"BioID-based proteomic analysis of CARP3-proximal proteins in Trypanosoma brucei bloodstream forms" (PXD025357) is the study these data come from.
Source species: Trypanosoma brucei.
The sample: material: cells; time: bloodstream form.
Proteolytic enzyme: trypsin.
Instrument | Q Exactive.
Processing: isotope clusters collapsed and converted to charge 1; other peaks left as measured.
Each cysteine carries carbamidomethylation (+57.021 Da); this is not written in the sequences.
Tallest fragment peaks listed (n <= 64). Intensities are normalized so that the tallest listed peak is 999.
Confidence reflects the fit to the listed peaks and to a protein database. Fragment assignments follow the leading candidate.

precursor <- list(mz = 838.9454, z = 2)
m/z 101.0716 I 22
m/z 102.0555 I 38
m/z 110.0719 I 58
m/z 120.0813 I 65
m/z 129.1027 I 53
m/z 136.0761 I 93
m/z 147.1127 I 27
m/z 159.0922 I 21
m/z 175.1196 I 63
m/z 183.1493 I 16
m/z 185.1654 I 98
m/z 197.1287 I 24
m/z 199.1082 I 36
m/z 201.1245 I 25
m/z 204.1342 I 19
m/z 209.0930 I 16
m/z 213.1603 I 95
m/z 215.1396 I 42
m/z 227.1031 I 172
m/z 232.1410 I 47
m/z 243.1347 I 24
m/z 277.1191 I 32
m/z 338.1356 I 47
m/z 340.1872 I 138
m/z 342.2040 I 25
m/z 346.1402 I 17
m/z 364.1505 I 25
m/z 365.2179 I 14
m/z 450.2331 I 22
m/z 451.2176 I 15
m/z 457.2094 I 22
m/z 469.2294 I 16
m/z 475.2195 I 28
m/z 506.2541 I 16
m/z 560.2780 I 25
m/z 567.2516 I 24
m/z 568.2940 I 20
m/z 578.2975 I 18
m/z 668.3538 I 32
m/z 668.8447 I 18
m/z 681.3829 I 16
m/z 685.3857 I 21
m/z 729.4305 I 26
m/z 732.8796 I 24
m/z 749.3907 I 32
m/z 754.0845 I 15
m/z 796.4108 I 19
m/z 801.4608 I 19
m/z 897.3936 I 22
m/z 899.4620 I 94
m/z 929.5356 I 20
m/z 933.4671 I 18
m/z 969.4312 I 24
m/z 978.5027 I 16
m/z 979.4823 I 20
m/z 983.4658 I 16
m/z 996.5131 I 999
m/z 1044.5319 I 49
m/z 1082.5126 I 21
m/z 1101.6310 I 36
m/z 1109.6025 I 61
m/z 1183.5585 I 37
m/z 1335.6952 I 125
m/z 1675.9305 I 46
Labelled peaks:
y1 175.1196
y4 560.2780
y7 899.4620
y7^2 450.2331
y8 996.5131
y9 1109.6025
y11 1335.6952
y11^2 668.3538
y12^2 732.8796
b2 213.1603
b3 342.2040
b5 568.2940
b6 681.3829
y8-18 978.5027
y8-17 979.4823
a2 185.1654
int EP-28 199.1082
int EP-18 209.0930
int EL-28 215.1396
int EP 227.1031
int EL 243.1347
int PEL 340.1872
int EPEL 469.2294
imm Q 101.0716
imm E 102.0555
Likeliest peptide: IVEPELPPLEEQQR
Chance of being right: 99%
Other candidates: none in contention
PTMs: none | Calculated monoisotopic mass: 1675.8781 Da | Mass error: -1.1 ppm | Share of listed intensity explained: 66% | Bond coverage: 7 of 13 | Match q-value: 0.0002 | Protein match: serine C-palmitoyltransferase (Tb04.5E12.470, Q580D0) | Observed mass: 1675.876 Da | Order not shown by the fragments: I1-V2, P4-E5, P8-E10, E11-Q13